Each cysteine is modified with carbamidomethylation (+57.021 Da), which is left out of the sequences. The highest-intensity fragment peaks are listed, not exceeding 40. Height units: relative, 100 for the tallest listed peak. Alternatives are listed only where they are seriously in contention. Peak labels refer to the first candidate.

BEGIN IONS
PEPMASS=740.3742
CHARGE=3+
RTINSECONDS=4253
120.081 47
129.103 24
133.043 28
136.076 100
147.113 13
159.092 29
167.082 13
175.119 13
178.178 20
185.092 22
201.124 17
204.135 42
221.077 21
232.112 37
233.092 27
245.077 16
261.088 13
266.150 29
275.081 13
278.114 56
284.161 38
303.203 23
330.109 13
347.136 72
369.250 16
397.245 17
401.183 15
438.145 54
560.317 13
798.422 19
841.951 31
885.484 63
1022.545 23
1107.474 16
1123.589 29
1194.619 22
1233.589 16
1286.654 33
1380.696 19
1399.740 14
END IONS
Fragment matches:
mz,ion
147.113,y1 +K
204.135,y2 +G
303.203,y3 +V
560.317,y5 +AW
885.484,y8 +PEV
1022.545,y9 +H
1123.589,y10 +T
1286.654,y11 +Y
1399.740,y12 +I
841.951,y15++ +PSV
278.114,b2 +YN
438.145,b3 +C
129.103,y1-H2O
261.088,b2-NH3
167.082,internal-PS-H2O
185.092,internal-PS
266.150,internal-VPS-H2O
275.081,internal-NC
284.161,internal-VPS
397.245,internal-PSVI
133.043,Imm-C(cam)
136.076,Imm-Y
159.092,Imm-W
Peptide: YNCVPSVIYTHPEVAWVGK
P(correct): 0.99
Formula: C103H151N25O28S | Monoisotopic mass: 2218.0881 Da | Precursor error: +5.7 ppm | Bond coverage: 12 of 18 | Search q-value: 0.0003 | Precursor neutral mass: 2218.101 Da | Cleavage: one end was not made by the enzyme | Order not fixed by the main ion series: Y1-N2, P5-V7, P12-V14, A15-W16

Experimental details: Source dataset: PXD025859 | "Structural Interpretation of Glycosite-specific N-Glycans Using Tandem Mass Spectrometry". Conditions of this sample: organism: Mus musculus; material: brain; treatment: sialidase. Protease used: trypsin. Acquisition details: instrument Orbitrap Fusion Lumos, fragmentation HCD.